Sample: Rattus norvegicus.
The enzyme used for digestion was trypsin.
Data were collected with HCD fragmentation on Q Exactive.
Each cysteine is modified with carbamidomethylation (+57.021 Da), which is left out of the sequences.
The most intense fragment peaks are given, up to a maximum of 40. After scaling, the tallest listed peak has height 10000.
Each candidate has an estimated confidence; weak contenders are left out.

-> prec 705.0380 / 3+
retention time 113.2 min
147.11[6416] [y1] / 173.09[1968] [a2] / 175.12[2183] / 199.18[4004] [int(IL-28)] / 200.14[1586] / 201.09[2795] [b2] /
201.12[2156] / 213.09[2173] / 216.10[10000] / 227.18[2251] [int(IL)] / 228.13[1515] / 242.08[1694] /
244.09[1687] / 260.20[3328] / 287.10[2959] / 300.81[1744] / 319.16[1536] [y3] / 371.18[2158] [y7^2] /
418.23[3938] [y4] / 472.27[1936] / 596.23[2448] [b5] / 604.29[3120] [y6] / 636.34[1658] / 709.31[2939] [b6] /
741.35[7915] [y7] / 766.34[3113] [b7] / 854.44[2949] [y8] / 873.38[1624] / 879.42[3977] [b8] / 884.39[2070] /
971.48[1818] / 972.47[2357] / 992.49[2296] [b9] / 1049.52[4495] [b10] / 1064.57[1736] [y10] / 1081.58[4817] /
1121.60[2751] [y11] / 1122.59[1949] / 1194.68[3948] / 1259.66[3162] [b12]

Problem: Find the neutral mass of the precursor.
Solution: The value is 2112.092 Da, the product of (m/z − 1.00728) and 3.

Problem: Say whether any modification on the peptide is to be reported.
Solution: No, none.

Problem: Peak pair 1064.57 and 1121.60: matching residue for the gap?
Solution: Subtraction gives 57.03, which matches the residue mass of glycine (G) (57.02).

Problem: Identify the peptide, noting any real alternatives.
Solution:
1. AEEEHLGILGPLIHADVGDK, 99%